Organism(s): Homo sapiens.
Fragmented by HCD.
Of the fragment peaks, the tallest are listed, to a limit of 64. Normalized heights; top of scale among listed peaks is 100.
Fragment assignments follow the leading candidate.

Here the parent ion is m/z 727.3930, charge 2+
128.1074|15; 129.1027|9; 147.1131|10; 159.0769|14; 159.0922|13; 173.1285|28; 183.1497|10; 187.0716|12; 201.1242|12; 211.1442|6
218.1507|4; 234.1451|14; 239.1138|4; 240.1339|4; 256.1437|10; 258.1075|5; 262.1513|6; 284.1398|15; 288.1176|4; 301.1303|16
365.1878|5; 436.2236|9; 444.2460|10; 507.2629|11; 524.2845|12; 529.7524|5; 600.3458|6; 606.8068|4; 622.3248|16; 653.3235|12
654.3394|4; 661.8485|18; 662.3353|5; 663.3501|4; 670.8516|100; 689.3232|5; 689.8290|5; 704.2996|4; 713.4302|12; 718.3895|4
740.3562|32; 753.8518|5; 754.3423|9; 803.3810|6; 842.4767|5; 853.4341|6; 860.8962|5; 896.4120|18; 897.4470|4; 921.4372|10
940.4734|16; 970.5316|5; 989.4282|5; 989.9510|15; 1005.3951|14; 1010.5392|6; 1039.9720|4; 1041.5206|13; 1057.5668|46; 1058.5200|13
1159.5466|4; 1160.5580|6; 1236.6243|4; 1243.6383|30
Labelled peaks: {"y1 +K": 147.1131, "y2 +A": 218.1507, "y4 +PE": 444.2460, "y5 +R": 600.3458, "y6 +L": 713.4302, "y7 +E": 842.4767, "y8 +Q": 970.5316, "y9 +S": 1057.5668, "y10 +W": 1243.6383, "y10++": 622.3248, "y11++ +P": 670.8516, "b2 +IP": 211.1442, "b8": 1010.5392, "b10 +PE": 1236.6243, "b11++ +A": 654.3394, "y1-H2O": 129.1027, "y2-NH3": 201.1242, "y11-H2O++": 661.8485, "y11-NH3++": 662.3353, "a2": 183.1497, "prec-H2O++": 718.3895, "int(PW-CO)": 256.1437, "int(QE)": 258.1075, "int(PW)": 284.1398, "imm(W)": 159.0922}
First choice: IPWSQELRPEAK, probability 0.99
Calculated monoisotopic mass: 1452.7725 Da
Taxon: Homo sapiens
Observed mass: 1452.771 Da